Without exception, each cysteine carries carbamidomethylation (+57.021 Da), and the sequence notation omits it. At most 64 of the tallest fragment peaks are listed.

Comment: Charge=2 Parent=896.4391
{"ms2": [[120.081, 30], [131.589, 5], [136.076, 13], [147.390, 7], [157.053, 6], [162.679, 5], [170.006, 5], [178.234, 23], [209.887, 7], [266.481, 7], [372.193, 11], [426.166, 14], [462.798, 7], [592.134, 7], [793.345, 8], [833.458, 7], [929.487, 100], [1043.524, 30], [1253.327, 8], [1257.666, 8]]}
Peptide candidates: {"(-17.03)-QIFYDVNPPEGFNLR": "60%"}
Observed mass: 1790.864 Da
Annotation:
- y8, 929.49
- imm F, 120.08
- y9, 1043.52
- internal FYD, 426.17
- imm Y, 136.08
- b3, 372.19

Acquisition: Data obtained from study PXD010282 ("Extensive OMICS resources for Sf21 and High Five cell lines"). Organisms in this study: Spodoptera frugiperda and Trichoplusia ni. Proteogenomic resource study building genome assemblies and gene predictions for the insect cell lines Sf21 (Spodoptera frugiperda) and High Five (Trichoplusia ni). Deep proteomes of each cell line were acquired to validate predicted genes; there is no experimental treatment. Experimental condition: strain: High Five; material: cells; extract: tryptic peptides, high pH reversed-phase prefractionated; method: MaxQuant Andromeda peak list, HCD FTMS. Enzyme: trypsin. The software merged each recognised isotope cluster into one peak at charge 1.